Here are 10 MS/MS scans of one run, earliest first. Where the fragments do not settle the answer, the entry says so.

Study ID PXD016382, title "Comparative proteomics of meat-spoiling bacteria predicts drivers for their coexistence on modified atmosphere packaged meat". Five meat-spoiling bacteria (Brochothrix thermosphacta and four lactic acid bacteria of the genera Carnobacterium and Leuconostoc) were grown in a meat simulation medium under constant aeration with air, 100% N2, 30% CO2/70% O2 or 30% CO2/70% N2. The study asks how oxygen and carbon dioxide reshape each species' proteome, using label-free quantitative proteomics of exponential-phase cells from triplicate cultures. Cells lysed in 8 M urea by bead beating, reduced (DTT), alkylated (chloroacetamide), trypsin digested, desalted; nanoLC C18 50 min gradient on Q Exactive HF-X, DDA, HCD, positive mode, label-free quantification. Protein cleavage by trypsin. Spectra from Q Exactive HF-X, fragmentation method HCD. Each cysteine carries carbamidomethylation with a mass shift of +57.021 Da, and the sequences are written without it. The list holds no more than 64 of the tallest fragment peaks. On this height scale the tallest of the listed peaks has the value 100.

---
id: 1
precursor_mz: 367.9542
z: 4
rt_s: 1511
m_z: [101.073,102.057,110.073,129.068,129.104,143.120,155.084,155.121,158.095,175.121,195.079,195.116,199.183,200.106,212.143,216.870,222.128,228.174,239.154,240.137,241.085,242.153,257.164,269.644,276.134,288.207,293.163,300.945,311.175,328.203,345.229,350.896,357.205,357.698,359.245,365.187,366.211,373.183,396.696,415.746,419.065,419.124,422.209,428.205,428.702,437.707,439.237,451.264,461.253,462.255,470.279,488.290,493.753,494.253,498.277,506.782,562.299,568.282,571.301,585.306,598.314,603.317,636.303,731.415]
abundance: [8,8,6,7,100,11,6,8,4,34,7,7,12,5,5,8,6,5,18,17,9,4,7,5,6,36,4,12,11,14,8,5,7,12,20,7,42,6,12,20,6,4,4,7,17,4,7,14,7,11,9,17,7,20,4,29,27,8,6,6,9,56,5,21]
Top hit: KQAQ[Ammonia-loss]EAVKDEAIR
Conf.: medium, 75%
Next best: none close
Labelled peaks: Q immonium (101.07); E immonium (102.06); y1-NH3 (158.10); y1 (175.12); internal QA (200.11); internal VK (228.17); b2-H2O (239.15); b2-NH3 (240.14); internal Q[Ammonia-loss]E (241.09); b2 (257.16); y2 (288.21); b3-NH3 (311.18); b3 (328.20); y6-H2O++ (357.21); y6-NH3++ (357.70); y3 (359.25); y6++ (366.21); y7++ (415.75); b4-NH3 (422.21); b4 (439.24); y8++ (451.26); y4-H2O (470.28); y4 (488.29); y9-H2O++ (506.78); y10-H2O++ (562.30); b5 (568.28); y10++ (571.30); y5-H2O (585.31); y11-NH3++ (598.31); y5 (603.32); y6 (731.42)

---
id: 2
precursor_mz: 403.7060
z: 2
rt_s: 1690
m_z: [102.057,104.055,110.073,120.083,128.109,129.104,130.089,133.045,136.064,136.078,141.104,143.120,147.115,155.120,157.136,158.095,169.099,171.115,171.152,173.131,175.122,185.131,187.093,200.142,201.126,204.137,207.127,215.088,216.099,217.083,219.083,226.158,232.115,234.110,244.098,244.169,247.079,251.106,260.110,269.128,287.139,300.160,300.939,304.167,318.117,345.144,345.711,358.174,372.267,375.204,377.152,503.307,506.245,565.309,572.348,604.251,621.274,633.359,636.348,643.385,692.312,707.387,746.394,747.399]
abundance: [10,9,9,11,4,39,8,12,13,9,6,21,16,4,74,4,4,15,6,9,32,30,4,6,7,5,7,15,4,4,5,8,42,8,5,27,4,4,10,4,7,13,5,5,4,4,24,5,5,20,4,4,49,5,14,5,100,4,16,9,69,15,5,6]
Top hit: LADMAER via the M+1 peak
Conf.: high, 99%
Next best: none close
Matched intensity: 49%; Bonds covered: 6 of 6
Labelled peaks: E immonium (102.06); M immonium (104.06); a2 (157.14); y1-NH3 (158.10); y1 (175.12); b2 (185.13); internal DM-CO (219.08); internal DM (247.08); y2-NH3 (287.14); b3 (300.16); y2 (304.17); internal ADM (318.12); y3-NH3 (358.17); y3 (375.20); y4 (506.25); y5-NH3 (604.25); y5 (621.27); y6 (692.31)

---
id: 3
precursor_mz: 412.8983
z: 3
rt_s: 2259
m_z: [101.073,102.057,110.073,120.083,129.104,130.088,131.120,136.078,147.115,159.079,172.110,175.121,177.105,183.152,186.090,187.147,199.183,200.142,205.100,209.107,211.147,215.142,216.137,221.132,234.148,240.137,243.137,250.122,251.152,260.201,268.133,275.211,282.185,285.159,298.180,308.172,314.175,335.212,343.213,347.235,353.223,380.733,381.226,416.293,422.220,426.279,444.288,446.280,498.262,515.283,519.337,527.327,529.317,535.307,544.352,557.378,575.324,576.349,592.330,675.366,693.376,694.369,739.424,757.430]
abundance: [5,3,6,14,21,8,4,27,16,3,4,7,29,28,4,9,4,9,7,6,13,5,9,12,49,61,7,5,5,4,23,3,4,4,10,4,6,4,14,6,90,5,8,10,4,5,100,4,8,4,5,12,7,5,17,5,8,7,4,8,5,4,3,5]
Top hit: PITGEYGPFKK
Conf.: fairly high, 90%
Next best: none close
Matched intensity: 19%; Bonds covered: 5 of 10; Peptide ends: one end was not made by the enzyme
Labelled peaks: E immonium (102.06); F immonium (120.08); y1-H2O (129.10); y1-NH3 (130.09); Y immonium (136.08); y1 (147.12); a2 (183.15); b2 (211.15); y2 (275.21); b5 (498.26); y4 (519.34); y6 (739.42)

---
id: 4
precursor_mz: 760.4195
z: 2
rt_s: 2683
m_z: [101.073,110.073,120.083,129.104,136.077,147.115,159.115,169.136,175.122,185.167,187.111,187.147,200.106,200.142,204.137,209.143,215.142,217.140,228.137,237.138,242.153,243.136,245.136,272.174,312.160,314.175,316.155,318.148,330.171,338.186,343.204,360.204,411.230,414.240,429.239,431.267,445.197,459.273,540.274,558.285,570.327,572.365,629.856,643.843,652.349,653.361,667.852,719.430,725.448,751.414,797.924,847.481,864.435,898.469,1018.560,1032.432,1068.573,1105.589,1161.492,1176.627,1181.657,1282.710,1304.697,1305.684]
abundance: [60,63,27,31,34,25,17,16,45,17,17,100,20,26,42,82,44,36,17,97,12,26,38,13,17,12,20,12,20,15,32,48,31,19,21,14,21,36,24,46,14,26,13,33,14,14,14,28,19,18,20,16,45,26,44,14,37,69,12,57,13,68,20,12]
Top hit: TLQASGNQFLVNAR via the M+1 peak
Conf.: high, 99%
Next best: none close
Matched intensity: 35%; Bonds covered: 9 of 13
Labelled peaks: Q immonium (101.07); F immonium (120.08); y1 (175.12); a2 (187.15); b2 (215.14); b3 (343.20); y3 (360.20); b4 (414.24); y4 (459.27); y5 (572.37); y12-H2O++ (643.84); y6 (719.43); y9 (1018.56); y10 (1105.59); y11 (1176.63); y12 (1304.70)

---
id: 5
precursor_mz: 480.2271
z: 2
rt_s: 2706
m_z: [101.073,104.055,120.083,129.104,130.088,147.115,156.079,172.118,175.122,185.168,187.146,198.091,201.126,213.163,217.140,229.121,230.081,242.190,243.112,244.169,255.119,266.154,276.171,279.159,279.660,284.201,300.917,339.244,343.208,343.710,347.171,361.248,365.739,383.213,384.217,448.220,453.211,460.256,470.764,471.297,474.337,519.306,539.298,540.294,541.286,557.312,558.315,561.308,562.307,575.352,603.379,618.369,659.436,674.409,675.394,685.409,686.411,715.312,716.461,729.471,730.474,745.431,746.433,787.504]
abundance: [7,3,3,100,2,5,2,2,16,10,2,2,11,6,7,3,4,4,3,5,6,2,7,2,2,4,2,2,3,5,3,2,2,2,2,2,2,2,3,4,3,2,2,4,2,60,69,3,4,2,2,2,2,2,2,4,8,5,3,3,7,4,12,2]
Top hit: not identified

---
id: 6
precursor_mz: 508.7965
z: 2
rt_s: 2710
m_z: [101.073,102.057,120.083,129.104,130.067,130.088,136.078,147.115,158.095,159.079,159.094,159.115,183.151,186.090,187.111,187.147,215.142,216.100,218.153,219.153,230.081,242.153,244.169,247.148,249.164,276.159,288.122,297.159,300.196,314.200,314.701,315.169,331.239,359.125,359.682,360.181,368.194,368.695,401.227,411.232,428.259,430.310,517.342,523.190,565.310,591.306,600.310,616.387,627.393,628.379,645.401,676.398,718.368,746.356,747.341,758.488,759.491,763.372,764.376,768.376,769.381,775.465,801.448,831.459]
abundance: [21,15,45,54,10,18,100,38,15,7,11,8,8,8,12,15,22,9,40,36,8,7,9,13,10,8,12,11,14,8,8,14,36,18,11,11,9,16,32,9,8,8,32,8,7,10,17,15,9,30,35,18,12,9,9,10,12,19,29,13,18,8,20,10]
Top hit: LTPLSDLEK via the M+1 peak
Conf.: low, 60%
Next best: none close
Labelled peaks: E immonium (102.06); y1-H2O (129.10); y1-NH3 (130.09); y1 (147.12); a2 (187.15); b2 (215.14); y2 (276.16); y7++ (401.23); y5 (591.31); y7 (801.45)

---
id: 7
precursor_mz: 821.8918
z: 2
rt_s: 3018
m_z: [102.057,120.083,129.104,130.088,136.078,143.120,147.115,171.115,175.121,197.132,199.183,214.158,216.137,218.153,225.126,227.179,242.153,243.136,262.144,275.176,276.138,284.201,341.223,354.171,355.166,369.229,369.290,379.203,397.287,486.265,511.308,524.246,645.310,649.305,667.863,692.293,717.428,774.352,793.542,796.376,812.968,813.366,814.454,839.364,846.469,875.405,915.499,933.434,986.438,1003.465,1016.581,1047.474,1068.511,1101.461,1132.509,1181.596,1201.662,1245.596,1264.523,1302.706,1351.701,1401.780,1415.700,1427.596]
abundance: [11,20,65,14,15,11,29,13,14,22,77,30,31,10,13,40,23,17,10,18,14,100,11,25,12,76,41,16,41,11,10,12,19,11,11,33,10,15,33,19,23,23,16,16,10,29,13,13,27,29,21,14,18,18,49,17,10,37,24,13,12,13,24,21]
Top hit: [Glu->pyro-Glu]-EIELENHFENMGAK
Conf.: medium, 70%
Next best: none close
Labelled peaks: E immonium (102.06); F immonium (120.08); y1-H2O (129.10); y1-NH3 (130.09); y1 (147.12); a2 (197.13); y2 (218.15); b2 (225.13); y3 (275.18); b3 (354.17); y9++ (524.25); y11++ (645.31); y6 (649.31); y7 (796.38); y8 (933.43); y9 (1047.47)

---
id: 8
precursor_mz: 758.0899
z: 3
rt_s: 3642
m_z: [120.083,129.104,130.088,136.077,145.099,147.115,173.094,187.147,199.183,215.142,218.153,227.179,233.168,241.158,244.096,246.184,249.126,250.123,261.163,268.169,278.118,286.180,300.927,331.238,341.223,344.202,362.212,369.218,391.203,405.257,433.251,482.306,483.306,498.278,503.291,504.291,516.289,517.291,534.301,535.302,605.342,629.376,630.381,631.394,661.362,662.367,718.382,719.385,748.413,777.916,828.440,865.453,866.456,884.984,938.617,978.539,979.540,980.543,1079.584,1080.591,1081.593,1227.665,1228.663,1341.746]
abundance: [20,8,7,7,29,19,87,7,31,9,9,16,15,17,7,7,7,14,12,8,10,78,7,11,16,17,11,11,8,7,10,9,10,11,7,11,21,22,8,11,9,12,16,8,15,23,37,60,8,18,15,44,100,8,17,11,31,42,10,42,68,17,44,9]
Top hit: LLNYITPDVVHVMM[Oxidation]N[Deamidated]GIVVK
Conf.: medium, 65%
Next best: LLNYITPDVVHVM[Oxidation]MN[Deamidated]GIVVK (very low, 20%)
Same sequence; the site is what is uncertain.
Labelled peaks under the best match: y1-H2O (129.10); y1-NH3 (130.09); Y immonium (136.08); y1 (147.12); a2 (199.18); b2 (227.18); y2 (246.18); b3 (341.22); b4 (504.29); b13++ (748.41); y14++ (777.92); y15++ (828.44); y16++ (884.98)

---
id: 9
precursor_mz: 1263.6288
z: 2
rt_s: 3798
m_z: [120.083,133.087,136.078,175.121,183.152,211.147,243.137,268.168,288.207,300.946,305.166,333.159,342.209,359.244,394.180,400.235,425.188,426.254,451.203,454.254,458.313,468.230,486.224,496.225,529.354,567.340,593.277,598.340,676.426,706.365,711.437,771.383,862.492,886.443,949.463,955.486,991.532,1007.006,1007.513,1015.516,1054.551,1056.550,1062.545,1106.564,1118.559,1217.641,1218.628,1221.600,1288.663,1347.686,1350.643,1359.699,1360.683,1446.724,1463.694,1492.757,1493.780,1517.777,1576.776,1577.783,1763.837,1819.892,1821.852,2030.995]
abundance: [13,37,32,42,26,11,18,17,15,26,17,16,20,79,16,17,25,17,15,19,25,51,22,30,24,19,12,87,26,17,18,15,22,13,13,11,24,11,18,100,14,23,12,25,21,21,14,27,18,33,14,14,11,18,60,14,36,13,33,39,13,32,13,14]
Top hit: GFYGAPIGWLNQDDEGEFAVAIR via the M+1 peak
Conf.: high, 99%
Next best: none close
Matched intensity: 57%; Bonds covered: 16 of 22
Labelled peaks: F immonium (120.08); Y immonium (136.08); y1 (175.12); internal PI-CO (183.15); internal PI (211.15); internal PIG (268.17); y2 (288.21); y3 (359.24); b4 (425.19); internal PIGW (454.25); y4 (458.31); a5 (468.23); b5 (496.23); y5 (529.35); internal PIGWL (567.34); b6 (593.28); y6 (676.43); b7 (706.37); y8 (862.49); b9 (949.46); y9 (991.53); y18-NH3++ (1007.01); y18-NH3++ 13C (1007.51); y18++ (1015.52); b10 (1062.55); y10 (1106.56); y11 (1221.60); y13 (1463.69); y14 (1576.78); y14 13C (1577.78); y16 (1819.89)

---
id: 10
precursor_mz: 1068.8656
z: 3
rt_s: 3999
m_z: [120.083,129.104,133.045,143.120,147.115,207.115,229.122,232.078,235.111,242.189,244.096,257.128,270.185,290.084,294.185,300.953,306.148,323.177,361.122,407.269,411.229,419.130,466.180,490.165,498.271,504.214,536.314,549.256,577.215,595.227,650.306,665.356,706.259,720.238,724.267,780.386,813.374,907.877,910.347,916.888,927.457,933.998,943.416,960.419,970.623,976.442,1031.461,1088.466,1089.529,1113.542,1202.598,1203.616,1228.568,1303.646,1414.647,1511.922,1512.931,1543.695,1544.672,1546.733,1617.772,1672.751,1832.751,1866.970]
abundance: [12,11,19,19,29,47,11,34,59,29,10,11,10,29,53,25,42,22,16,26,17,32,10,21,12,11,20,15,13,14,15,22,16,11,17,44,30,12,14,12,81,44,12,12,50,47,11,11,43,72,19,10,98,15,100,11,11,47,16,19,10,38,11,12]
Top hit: AAM[Oxidation]NADTDGLAGIQQLAGDATLLYYTSDEAK via the M+1 peak
Conf.: medium, 80%
Next best: AAM[Oxidation]N[Deamidated]ADTDGLAGIQQLAGDATLLYYTSDEAK (very low, 5%)
Deamidation and a 13C precursor both add about 1 Da.
Labelled peaks under the best match: y1-H2O (129.10); y1 (147.12); y5 (549.26); y6 (650.31); y7 (813.37); y8 (976.44); y9 (1089.53); y10 (1202.60); y11 (1303.65); y14 (1546.73); y15 (1617.77)